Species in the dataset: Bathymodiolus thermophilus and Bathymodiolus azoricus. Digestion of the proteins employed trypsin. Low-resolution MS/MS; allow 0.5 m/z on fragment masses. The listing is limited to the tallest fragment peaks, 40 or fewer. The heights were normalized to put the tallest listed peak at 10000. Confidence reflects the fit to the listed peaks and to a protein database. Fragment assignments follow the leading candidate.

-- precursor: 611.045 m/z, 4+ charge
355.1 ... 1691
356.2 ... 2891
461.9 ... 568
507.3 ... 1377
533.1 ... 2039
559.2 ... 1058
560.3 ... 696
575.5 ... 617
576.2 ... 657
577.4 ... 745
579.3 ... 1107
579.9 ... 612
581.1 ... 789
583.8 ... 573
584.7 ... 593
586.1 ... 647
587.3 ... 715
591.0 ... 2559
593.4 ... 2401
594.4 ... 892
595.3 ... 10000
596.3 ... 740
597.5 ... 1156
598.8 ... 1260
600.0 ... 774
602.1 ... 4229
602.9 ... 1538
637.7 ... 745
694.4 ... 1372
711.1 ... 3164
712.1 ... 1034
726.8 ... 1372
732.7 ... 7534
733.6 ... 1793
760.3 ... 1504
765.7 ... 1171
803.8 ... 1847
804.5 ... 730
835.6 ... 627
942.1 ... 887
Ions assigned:
| m/z | ion |
|---|---|
| 559.2 | y5 |
| 835.6 | y7 +YL |
| 581.1 | y10(2+) +STH |
| 711.1 | y12(2+) +M(ox)L |
| 760.3 | y13(2+) +V |
| 507.3 | y13(3+) |
| 694.4 | y18(3+) |
| 461.9 | b8(2+) |
| 803.8 | b14(2+) |
| 942.1 | b16(2+) +YL |
| 732.7 | y19(3+) or b19(3+) |
| 765.7 | y20(3+) or b20(3+) |
Peptide: M(ox)VDTKDSEVM(ox)LSTHYLPSEVK
Match probability: 99%
Modifications: oxidation on M1 and oxidation on M10
Molecular formula: C104H169N25O38S2
Theoretical neutral mass: 2440.1502 Da
Explained intensity: 33%
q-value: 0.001
Order taken from the database: M1-D3, T4-E8, M10-L11, S12-H14, Y15-L16, P17-K21